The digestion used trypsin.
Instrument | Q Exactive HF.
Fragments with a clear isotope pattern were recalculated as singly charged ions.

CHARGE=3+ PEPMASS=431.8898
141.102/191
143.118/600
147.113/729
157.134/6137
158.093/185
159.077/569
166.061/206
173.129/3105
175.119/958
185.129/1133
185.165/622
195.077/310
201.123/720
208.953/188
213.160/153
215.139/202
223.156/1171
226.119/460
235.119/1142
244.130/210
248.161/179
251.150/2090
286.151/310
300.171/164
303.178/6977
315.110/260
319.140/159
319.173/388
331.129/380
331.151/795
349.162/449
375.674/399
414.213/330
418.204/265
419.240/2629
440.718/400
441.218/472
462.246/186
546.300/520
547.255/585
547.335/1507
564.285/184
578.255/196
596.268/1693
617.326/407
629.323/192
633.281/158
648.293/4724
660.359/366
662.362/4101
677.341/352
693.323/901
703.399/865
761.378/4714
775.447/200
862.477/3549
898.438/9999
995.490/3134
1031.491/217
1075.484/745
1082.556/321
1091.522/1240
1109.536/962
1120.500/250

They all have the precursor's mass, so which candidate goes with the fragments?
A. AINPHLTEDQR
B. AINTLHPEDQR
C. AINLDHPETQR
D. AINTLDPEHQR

Which one? A, AINPHLTEDQR. b and y ions matched in the spectrum: 9 for A, 7 for B, 5 for C and 5 for D.

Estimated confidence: 0.99
Assignments:
898.438 y7
303.178 y2
157.134 a2
648.293 y5
761.378 y6
995.490 y8
251.150 int. HL
1091.522 y9-H2O
223.156 int. HL-CO
235.119 int. PH
185.129 b2
1109.536 y9
175.119 y1
693.323 int. PHLTED
349.162 int. NPH
440.718 y7-H2O++
286.151 y2-NH3
418.204 y3
215.139 int. LT
462.246 int. INPH
158.093 y1-NH3